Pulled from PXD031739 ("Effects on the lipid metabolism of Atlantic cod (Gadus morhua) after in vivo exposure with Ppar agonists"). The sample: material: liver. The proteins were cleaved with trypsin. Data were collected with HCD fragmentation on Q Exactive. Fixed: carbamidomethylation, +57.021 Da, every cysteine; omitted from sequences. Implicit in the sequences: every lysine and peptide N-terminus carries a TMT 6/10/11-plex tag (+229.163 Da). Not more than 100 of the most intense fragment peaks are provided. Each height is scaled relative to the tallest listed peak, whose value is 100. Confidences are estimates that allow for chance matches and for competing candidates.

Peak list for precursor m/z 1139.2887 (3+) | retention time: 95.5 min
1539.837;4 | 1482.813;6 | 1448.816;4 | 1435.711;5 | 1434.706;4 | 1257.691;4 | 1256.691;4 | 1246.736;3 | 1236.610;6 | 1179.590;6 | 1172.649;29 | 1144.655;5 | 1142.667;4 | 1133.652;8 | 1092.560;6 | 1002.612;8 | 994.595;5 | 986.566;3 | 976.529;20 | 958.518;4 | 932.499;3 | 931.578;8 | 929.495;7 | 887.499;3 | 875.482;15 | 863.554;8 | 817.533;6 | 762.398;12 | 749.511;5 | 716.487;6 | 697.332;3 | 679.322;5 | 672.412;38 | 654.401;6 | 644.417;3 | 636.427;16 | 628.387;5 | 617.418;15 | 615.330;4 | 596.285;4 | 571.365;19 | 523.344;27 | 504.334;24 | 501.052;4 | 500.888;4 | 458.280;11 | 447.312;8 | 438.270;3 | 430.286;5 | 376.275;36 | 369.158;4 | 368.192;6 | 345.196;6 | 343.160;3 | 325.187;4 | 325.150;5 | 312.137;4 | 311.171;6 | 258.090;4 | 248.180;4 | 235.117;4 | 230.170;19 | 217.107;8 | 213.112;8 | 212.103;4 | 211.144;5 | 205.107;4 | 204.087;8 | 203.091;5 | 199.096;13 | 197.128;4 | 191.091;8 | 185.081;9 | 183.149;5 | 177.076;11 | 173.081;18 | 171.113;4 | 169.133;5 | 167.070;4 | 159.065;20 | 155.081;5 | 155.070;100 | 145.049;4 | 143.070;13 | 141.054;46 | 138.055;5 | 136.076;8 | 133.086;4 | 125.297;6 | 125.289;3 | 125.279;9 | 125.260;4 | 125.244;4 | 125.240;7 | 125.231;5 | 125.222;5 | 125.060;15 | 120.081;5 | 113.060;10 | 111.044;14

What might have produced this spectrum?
{"EQAGFITPVPGGVGPMTVAMLMANTVLGAK": "99%"}

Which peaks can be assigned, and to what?
Imm-F (120.081); internal PGG (212.103); whole tag (230.170); internal VPGG (311.171); internal PGGVG (368.192); y1 (376.275); y2-NH3 (430.286); y2 (447.312); y3 (504.334); b4 (615.330); y4 (617.418); y5 (716.487); b5 (762.398); y6 (817.533); b6 (875.482); y7 (931.578); b7-H2O (958.518); b7 (976.529); y8 (1002.612); y9 (1133.652); a9 (1144.655); b9 (1172.649); y10 (1246.736); y12 (1448.816); b13 (1482.813); b14 (1539.837)